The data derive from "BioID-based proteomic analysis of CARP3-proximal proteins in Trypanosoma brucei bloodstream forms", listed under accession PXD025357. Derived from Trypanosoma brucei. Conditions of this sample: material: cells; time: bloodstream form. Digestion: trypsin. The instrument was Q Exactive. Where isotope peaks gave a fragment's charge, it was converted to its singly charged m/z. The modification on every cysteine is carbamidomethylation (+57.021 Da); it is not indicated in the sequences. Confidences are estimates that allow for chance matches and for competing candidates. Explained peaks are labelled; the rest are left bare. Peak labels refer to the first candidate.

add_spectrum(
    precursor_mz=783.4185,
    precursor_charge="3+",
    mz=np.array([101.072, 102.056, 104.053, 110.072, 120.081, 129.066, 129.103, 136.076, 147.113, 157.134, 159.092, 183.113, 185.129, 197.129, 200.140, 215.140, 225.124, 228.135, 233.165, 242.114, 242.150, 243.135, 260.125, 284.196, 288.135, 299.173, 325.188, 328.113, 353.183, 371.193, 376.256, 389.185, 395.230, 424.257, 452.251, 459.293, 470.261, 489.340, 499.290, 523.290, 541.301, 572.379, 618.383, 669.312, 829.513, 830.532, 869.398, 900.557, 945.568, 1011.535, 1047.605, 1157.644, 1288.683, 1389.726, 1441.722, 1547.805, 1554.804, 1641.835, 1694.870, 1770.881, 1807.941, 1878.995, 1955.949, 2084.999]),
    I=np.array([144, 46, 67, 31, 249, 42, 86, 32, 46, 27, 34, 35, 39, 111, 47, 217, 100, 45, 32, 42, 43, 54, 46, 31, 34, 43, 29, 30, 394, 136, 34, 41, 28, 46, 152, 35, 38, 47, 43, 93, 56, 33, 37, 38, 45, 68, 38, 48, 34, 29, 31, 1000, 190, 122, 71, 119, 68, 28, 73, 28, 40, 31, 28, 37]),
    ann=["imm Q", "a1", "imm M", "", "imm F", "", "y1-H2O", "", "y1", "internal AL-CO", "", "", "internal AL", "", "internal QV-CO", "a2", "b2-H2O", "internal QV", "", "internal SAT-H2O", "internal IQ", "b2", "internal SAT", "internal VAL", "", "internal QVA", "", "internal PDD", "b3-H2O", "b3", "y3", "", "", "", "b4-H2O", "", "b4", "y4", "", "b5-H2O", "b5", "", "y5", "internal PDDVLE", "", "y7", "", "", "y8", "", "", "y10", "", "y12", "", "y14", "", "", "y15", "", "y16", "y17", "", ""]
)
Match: EIQVALFSATMPDDVLELTKK - secure
Error: -0.4 ppm
Share of listed intensity explained: 76%
Backbone bonds with an ion: 14 of 20
From protein: Probable eukaryotic initiation factor 4A (Tb09.160.3270, Q38F76)
Residues: 203-223
Species: Trypanosoma brucei
Precursor neutral mass: 2347.234 Da